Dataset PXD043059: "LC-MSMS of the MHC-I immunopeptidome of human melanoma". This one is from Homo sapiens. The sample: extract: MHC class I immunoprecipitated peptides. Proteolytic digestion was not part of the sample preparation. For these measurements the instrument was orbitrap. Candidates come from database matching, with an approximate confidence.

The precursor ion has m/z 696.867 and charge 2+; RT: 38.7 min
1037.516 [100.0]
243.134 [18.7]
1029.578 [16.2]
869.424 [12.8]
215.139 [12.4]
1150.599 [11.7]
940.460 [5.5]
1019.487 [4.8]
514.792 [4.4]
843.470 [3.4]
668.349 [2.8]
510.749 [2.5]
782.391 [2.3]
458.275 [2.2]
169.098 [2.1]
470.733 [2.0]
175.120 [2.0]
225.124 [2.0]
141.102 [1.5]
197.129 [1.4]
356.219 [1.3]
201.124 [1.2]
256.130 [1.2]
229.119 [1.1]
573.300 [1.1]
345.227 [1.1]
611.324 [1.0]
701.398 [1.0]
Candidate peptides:
1. EIIPASNGHEVAR - 99%
Modified residues: none
Molecular formula: C59H97N19O20
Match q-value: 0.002
Protein match: Lymphoid enhancer-binding factor 1 (LEF1, Q9UJU2)
Protein positions: 62-74
Neutral mass: 1391.719 Da
Interpreted peaks:
1037.516 [100.0] y10
243.134 [18.7] b2
1029.578 [16.2] n/a
869.424 [12.8] y8
215.139 [12.4] a2
1150.599 [11.7] y11
940.460 [5.5] y9
1019.487 [4.8] n/a
514.792 [4.4] n/a
843.470 [3.4] n/a
668.349 [2.8] y6
510.749 [2.5] y10-NH3++
782.391 [2.3] n/a
458.275 [2.2] n/a
169.098 [2.1] internal-PA
470.733 [2.0] y9++
175.120 [2.0] y1
225.124 [2.0] b2-H2O
141.102 [1.5] internal-PA-CO
197.129 [1.4] n/a
356.219 [1.3] b3
201.124 [1.2] internal-EV-CO
256.130 [1.2] internal-PAS
229.119 [1.1] internal-EV
573.300 [1.1] n/a
345.227 [1.1] y3
611.324 [1.0] y5
701.398 [1.0] n/a